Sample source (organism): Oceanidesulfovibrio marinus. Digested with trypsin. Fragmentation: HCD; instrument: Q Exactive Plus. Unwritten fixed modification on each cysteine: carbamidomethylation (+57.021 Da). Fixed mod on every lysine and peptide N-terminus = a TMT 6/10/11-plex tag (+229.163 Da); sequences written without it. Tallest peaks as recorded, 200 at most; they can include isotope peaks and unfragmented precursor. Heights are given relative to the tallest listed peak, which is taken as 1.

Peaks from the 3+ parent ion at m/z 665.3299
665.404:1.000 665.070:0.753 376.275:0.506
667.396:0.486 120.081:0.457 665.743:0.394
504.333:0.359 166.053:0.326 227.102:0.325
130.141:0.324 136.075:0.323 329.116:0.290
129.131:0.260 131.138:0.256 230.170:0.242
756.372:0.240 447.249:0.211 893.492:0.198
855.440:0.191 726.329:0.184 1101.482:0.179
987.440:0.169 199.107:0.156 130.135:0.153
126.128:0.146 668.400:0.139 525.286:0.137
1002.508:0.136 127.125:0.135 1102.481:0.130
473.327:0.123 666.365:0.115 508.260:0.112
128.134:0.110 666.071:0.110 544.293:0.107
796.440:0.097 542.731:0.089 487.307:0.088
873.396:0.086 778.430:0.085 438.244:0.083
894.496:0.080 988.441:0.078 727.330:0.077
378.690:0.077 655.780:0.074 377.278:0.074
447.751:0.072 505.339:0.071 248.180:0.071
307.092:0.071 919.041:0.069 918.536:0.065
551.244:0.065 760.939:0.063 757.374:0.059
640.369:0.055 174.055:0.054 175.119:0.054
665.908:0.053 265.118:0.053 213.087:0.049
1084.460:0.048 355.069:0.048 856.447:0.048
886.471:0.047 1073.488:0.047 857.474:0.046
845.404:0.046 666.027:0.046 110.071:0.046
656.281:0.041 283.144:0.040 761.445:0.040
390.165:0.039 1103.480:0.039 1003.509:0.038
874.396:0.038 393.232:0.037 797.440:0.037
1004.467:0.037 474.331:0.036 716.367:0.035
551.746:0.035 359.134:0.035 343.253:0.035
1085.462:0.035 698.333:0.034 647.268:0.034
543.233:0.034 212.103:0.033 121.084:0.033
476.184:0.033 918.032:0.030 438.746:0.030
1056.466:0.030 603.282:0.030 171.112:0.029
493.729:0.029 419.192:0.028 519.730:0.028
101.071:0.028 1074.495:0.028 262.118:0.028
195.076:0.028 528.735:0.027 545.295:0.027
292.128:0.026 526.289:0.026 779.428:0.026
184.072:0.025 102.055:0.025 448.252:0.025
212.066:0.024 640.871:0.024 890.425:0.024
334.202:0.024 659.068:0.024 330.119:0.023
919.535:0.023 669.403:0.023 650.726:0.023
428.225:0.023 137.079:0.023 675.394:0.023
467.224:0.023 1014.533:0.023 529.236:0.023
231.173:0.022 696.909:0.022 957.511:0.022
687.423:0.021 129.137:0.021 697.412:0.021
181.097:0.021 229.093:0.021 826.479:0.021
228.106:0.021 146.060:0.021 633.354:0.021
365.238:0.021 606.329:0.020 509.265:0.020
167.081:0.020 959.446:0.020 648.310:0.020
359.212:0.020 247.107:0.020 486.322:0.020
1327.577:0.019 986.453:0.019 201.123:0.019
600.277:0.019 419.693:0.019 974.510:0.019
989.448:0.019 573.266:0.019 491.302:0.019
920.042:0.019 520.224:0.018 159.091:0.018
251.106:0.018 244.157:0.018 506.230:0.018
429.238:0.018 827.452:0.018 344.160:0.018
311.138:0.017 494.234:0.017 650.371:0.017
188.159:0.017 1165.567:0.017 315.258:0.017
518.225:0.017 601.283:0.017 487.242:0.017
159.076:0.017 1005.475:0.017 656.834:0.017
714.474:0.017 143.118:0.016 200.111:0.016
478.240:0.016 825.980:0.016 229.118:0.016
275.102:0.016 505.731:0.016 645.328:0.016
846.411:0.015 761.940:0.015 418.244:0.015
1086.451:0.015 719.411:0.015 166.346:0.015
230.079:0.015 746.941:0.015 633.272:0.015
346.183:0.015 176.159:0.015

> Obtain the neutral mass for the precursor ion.
Applying (m/z − 1.00728) × 3 yields 1992.968 Da.

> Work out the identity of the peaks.
y1+ +K 376.28; y2+ +Q 504.33; y3+ +Y 667.40; y3++ 334.20; y4+ +E 796.44; y5+ +P 893.49; y5++ 447.25; b1+ +Y 393.23; b2+ +D 508.26; b3+ +W[+31.9898] 726.33; b4+ +F 873.40; b5+ +N 987.44; b6+ +N 1101.48; b8+ +PE 1327.58; y2-H2O+ 486.32; y2-NH3+ 487.31; y2-NH3++ 244.16; y3-NH3+ 650.37; y4-H2O+ 778.43; y5-H2O++ 438.24; b6-NH3+ 1084.46; a1+ 365.24; a3+ 698.33; a4+ 845.40; a5+ 959.45; a6+ 1073.49; internal-PE-CO 199.11; internal-NP 212.10; internal-PE 227.10; internal-NN 229.09; internal-FN 262.12; internal-YQ 292.13; internal-PEY 390.17; internal-PEYQ 518.23; Q immonium 101.07; E immonium 102.06; F immonium 120.08; Y immonium 136.08; W immonium 159.09; cleaved tag 230.17; reporter 126.13; reporter 127.13; reporter 128.13; reporter 129.13; reporter 129.14; reporter 130.14; reporter 130.14; reporter 131.14; F immonium isotope 121.08; Y immonium isotope 137.08; internal-PE-CO isotope 200.11; internal-PE isotope 228.11; cleaved tag isotope 231.17; y1+ isotope 377.28; y5-H2O++ isotope 438.75; y5++ isotope 447.75; y5++ 2nd isotope 448.25; y2+ isotope 505.34; b2+ isotope 509.27; y3+ isotope 668.40; y3+ 2nd isotope 669.40; b3+ isotope 727.33; y4-H2O+ isotope 779.43; y4+ isotope 797.44; a4+ isotope 846.41; b4+ isotope 874.40; y5+ isotope 894.50; b5+ isotope 988.44; b5+ 2nd isotope 989.45; a6+ isotope 1074.50; b6-NH3+ isotope 1085.46; b6+ isotope 1102.48; b6+ 2nd isotope 1103.48

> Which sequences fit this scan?
YDW[+31.9898]FNNPEYQK
Probability correct: 90%

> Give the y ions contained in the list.
y1, y2, y3, y4 and y5.

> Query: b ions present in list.
b1, b2, b3, b4, b5, b6 and b8.

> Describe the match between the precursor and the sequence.
Calc. m/z 665.3281, error +2.8 ppm.